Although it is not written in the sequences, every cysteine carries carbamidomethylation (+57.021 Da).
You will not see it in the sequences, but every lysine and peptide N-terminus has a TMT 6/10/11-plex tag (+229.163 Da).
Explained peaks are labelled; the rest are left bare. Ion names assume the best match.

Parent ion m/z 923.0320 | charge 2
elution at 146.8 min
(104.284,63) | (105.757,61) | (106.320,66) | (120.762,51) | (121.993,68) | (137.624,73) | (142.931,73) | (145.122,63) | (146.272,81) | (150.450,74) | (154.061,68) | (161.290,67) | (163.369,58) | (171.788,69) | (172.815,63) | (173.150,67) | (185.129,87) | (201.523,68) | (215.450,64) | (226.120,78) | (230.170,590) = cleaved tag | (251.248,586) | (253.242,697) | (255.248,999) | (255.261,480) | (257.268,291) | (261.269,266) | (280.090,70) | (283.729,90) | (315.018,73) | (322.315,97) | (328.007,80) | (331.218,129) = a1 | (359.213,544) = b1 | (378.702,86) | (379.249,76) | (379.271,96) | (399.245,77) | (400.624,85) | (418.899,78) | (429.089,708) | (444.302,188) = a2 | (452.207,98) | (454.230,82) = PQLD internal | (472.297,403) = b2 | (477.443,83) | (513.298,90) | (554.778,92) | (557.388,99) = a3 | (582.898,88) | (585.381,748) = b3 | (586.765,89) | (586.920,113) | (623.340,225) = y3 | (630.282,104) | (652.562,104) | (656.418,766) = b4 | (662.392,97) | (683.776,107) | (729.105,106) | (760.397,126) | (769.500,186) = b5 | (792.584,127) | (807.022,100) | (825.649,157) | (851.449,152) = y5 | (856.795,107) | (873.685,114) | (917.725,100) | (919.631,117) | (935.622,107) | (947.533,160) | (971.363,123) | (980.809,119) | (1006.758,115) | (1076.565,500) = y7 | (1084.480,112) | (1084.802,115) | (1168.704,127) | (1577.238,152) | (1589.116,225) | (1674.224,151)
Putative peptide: ELLALPQLDCSK
Estimated confidence: 0.99
Modifications: only the fixed ones
Chemical formula: C76[13C]8H143N17[15N]2O24S
Theoretical neutral mass: 1844.0483 Da
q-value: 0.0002
Observed mass: 1844.049 Da
Order not fixed by the main ion series: P6-Q7, L8-D9, C10-K12

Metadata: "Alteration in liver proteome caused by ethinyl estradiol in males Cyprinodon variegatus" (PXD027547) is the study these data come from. Taxonomy: Cyprinodon variegatus. Enzymatic digestion was performed using trypsin. MS used: LTQ Orbitrap Elite.